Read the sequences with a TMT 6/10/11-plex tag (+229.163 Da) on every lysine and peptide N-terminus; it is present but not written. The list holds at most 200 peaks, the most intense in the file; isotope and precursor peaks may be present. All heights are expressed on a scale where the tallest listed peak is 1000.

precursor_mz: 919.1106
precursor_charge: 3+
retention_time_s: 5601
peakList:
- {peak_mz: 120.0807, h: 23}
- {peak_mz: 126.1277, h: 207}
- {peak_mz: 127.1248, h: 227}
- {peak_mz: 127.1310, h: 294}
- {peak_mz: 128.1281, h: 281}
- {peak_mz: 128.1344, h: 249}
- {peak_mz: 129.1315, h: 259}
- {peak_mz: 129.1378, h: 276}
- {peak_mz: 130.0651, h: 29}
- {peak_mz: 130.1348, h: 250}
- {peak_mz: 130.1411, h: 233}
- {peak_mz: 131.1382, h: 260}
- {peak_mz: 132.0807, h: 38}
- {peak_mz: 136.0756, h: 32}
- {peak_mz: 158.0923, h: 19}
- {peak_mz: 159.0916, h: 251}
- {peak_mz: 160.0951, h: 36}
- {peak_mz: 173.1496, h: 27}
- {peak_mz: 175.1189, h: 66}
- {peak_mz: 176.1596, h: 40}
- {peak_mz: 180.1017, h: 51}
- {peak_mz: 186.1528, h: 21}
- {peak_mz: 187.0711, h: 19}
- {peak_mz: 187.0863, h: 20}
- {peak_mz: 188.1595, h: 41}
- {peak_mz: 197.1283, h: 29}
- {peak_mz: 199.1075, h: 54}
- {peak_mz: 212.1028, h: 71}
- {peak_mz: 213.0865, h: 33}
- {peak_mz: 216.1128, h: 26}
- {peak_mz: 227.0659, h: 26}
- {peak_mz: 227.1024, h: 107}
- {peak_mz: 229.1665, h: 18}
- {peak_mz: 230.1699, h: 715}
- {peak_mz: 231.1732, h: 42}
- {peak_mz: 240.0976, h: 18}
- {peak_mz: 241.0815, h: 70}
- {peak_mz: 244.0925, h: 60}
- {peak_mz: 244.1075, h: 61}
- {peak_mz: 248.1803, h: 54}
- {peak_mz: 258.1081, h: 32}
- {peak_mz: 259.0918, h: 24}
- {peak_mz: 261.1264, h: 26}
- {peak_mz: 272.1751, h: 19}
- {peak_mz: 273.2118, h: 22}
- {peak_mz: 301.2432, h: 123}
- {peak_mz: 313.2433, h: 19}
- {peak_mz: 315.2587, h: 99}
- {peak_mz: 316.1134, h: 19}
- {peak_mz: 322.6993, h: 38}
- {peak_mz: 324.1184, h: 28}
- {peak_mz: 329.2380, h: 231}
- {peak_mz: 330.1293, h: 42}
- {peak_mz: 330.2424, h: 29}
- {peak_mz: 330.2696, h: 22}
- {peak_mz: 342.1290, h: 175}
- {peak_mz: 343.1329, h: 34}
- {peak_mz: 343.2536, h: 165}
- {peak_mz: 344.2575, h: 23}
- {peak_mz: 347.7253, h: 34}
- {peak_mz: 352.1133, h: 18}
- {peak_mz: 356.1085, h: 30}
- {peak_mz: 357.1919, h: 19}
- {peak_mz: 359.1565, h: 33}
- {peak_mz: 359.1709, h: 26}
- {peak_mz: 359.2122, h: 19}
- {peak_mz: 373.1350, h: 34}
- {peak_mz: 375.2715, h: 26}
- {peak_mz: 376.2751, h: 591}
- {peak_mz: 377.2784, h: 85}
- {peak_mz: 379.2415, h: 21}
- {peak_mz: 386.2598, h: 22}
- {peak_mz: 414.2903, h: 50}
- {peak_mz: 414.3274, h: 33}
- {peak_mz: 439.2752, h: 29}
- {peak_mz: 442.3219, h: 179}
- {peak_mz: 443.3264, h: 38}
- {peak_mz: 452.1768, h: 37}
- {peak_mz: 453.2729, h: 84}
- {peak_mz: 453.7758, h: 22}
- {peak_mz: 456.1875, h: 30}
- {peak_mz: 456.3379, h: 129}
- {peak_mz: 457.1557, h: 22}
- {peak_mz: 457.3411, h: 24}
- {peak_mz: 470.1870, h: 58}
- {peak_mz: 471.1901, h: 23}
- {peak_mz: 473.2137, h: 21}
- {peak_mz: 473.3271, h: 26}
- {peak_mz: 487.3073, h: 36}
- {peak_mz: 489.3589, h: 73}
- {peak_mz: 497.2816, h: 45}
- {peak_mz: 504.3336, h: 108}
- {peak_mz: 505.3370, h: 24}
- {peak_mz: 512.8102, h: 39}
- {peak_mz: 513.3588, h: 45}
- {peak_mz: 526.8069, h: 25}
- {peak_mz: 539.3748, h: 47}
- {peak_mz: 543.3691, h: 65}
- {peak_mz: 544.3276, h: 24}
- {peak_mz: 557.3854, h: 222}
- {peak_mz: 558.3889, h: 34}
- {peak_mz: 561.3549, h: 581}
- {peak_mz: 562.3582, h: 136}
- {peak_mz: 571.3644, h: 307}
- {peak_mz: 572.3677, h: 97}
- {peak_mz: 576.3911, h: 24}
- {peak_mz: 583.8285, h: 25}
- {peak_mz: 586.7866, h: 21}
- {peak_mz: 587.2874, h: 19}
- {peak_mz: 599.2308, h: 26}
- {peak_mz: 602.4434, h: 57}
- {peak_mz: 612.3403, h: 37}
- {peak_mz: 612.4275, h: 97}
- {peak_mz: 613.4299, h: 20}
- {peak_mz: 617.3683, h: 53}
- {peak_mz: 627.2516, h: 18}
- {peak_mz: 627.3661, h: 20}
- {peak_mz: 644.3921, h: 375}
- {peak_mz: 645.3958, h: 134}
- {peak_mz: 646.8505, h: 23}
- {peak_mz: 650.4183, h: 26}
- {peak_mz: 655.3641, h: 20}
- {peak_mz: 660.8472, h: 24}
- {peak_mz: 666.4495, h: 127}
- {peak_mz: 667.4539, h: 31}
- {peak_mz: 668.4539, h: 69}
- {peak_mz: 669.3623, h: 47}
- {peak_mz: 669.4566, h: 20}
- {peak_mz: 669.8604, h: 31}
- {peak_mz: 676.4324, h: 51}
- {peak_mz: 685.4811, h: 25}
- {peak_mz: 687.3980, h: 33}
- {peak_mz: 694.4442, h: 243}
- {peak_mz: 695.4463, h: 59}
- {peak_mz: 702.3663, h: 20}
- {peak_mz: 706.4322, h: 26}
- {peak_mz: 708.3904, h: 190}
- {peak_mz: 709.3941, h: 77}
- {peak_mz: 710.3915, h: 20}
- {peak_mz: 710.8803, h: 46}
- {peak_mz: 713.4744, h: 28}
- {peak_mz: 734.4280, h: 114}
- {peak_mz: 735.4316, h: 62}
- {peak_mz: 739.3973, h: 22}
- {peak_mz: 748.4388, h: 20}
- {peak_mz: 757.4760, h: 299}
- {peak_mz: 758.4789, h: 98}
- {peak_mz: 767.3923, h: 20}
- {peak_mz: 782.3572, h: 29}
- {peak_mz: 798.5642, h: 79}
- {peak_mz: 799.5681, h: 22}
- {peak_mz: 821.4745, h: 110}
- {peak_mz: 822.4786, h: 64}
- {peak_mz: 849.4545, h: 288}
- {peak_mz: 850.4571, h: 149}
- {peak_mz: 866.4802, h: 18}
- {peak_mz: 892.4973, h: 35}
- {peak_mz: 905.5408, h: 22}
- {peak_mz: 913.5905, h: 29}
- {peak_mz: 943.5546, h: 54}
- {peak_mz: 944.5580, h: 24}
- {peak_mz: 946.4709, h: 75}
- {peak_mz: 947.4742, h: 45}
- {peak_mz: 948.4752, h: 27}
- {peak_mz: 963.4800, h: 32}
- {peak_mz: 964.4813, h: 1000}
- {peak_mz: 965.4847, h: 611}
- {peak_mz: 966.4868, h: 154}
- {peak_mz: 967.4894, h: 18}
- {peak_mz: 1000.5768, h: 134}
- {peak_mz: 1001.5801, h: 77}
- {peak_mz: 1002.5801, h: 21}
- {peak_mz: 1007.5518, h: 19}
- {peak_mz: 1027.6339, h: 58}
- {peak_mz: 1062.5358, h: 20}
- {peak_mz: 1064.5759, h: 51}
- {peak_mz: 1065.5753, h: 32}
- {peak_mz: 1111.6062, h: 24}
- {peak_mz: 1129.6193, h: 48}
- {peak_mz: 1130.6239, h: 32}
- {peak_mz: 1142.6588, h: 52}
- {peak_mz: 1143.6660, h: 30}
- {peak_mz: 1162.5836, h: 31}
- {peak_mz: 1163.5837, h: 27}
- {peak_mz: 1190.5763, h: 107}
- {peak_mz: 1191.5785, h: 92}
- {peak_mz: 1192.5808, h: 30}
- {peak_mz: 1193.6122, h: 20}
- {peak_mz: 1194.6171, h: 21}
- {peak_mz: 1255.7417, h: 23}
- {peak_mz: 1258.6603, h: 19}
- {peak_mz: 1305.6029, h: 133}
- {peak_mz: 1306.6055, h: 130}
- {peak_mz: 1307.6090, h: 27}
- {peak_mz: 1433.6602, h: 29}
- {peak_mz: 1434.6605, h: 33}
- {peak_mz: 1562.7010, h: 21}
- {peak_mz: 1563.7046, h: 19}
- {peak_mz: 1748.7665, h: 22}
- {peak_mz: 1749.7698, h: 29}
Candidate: VIEYDDPEDQEEGWLM[Oxidation]GQK
ID confidence: 99%
Modified residues: oxidation on M16; Formula: C115[13C]8H185N25[15N]2O42S; Theoretical neutral mass: 2754.3100 Da; Matched intensity: 75%; Backbone bonds with an ion: 17 of 18; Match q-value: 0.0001; Protein: Amphiphysin (Amph, Q7KLE5); Taxon: Drosophila melanogaster; Observed mass: 2754.310 Da; Residues the ladder does not order: P7-E8
Matched peaks: 964.4813 b6; 230.1699 intact tag; 965.4847 b6 M+1; 376.2751 y1; 561.3549 y3; 644.3921 y4-CH4SO; 571.3644 b3; 757.4760 y5-CH4SO; 127.1310 reporter ion; 849.4545 b5; 128.1281 reporter ion; 129.1378 reporter ion; 131.1382 reporter ion; 129.1315 reporter ion; 159.0916 immonium W; 130.1348 reporter ion; 128.1344 reporter ion; 130.1411 reporter ion; 329.2380 b1; 127.1248 reporter ion; 126.1277 reporter ion; 708.3904 y4; 442.3219 b2; 342.1290 DPE internal; 966.4868 b6 M+2; 850.4571 b5 M+1; 562.3582 y3 M+1; 645.3958 y4-CH4SO M+1; 1000.5768 y7-CH4SO; 1305.6029 b9; 1306.6055 b9 M+1; 301.2432 a1; 734.4280 b4; 821.4745 y5; 504.3336 y2; 1190.5763 b8; 227.1024 PE internal; 758.4789 y5-CH4SO M+1; 572.3677 b3 M+1; 1191.5785 b8 M+1; 377.2784 y1 M+1; 709.3941 y4 M+1; 1001.5801 y7-CH4SO M+1; 946.4709 b6-H2O; 241.0815 EE-H2O internal; 543.3691 a3; 822.4786 y5 M+1; 735.4316 b4 M+1; 244.1075 GW internal; 244.0925 DQ internal; 470.1870 PEDQ internal; 199.1075 PE-CO internal; 943.5546 y6-CH4SO; 1064.5759 y7; 1129.6193 y8-CH4SO; 947.4742 b6-H2O M+1; 231.1732 intact tag M+1; 443.3264 b2 M+1; 160.0951 immonium W M+1; 487.3073 y2-NH3; 343.1329 DPE internal M+1; 373.1350 EDQ internal; 1434.6605 b10 M+1; 414.3274 a2; 213.0865 DP internal; 136.0756 immonium Y; 258.1081 QE internal; 1130.6239 y8-CH4SO M+1; 1065.5753 y7 M+1; 1162.5836 a8; 1192.5808 b8 M+2; 1433.6602 b10; 330.2424 b1 M+1; 1749.7698 b13 M+1; 324.1184 DPE-H2O internal; 1163.5837 a8 M+1; 948.4752 b6-H2O M+2; 1307.6090 b9 M+2; 599.2308 PEDQE internal; 706.4322 a4; 261.1264 LM[Oxidation] internal; 216.1128 GW-CO internal; 259.0918 EE internal; 505.3370 y2 M+1; 544.3276 y3-NH3; 944.5580 y6-CH4SO M+1; 471.1901 PEDQ internal M+1; 457.1557 DDPE internal; 1748.7665 b13; 1002.5801 y7-CH4SO M+2; 1194.6171 y8 M+1; 1562.7010 b11; 1193.6122 y8; 710.3915 y4 M+2; 316.1134 EEG internal; 357.1919 GWL internal; 1258.6603 y9-CH4SO; 1563.7046 b11 M+1; 1007.5518 y6; 187.0711 EG internal; 967.4894 b6 M+3; 240.0976 QE-H2O internal

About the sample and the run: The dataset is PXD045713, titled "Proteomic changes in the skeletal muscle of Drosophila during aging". Source organism: Drosophila melanogaster. Conditions of this sample: run type: fraction series; strain: w1118; material: thorax (skeletal muscle), male; mixed conditions: age 1 week and 8 weeks; fraction: 6. For digestion, trypsin was used. Which instrument and fragmentation? Orbitrap Fusion and HCD.